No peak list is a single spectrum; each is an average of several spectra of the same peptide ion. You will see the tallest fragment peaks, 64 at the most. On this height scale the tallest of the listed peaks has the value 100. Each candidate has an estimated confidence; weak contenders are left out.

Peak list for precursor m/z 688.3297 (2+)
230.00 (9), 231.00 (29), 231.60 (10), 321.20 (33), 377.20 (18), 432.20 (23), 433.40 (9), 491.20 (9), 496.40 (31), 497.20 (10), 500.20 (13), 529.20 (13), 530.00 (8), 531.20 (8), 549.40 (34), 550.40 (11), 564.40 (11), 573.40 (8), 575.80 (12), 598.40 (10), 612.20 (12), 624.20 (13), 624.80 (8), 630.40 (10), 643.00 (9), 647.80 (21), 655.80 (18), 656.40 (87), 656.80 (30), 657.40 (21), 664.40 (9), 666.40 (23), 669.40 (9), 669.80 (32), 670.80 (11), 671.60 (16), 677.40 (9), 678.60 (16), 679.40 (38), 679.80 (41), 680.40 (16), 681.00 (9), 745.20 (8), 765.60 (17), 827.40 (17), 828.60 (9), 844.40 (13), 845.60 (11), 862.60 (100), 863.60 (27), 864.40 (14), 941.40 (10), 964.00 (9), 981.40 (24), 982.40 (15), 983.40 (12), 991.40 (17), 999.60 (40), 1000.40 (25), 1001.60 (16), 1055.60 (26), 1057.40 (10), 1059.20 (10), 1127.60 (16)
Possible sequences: {"TM(ox)KHPTDLDSSK": 0.99}
PTMs: oxidation on M2; Order not shown by the fragments: T1-M2, L8-D9, S10-K12
Assigned peaks:
- y3, 321.20
- b3, 377.20
- b4-H2O, 496.40
- y5, 549.40
- y5 isotope, 550.40
- y10 2+, 564.40
- y6, 664.40
- precursor-H2O 2+, 679.80
- y7, 765.60
- b7, 827.40
- b7 isotope, 828.60
- y8, 862.60
- y8 isotope, 863.60
- y9, 999.60
- y9 isotope, 1000.40
- b9, 1055.60
- y10, 1127.60

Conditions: Species of origin: Danio rerio. Fragment ions were generated by CID. Expect fragment mass errors of up to 0.5 m/z.